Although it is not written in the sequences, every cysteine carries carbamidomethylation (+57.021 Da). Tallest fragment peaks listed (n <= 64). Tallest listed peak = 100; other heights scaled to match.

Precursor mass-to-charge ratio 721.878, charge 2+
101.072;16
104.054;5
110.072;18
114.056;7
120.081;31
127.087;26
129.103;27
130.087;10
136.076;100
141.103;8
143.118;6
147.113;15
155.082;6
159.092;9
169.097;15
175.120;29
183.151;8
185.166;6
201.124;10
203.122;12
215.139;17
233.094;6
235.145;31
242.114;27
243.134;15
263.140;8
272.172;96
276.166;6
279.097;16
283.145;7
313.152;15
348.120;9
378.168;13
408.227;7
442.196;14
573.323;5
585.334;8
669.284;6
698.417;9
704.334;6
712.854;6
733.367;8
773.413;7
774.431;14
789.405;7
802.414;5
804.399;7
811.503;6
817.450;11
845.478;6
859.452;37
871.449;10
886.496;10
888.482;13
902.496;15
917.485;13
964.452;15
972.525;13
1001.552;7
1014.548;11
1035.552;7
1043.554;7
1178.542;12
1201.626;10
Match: (+42.01)-AQAEVLNQESLAK
Confidence: 90%
Also possible: none
Modifications: acetylation on the N-terminus
Chemical formula: C61H103N17O23
Bond coverage: 7 of 12
Measured neutral mass: 1441.741 Da
Peak assignments:
immonium Q: 101.072
b1: 114.056
y1-H2O: 129.103
y1-NH3: 130.087
y1: 147.113
y2-NH3: 201.124
b2: 242.114
b3: 313.152
b4: 442.196
y7: 789.405
y8: 902.496
y9: 1001.552
y11: 1201.626

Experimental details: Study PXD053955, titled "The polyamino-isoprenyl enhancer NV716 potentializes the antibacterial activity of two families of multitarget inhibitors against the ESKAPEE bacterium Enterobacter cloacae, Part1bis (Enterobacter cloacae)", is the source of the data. The biological source of the sample is Enterobacter cloacae. Recorded for this sample: strain: ATCC 23355; material: cell lysate; extract: streptavidin enrichment of click-labelled proteins. Peptides were produced with trypsin as the protease. Run on Q Exactive Plus. These are deconvoluted peaks, so an ion of higher charge, the precursor included, can appear at its 1+ m/z.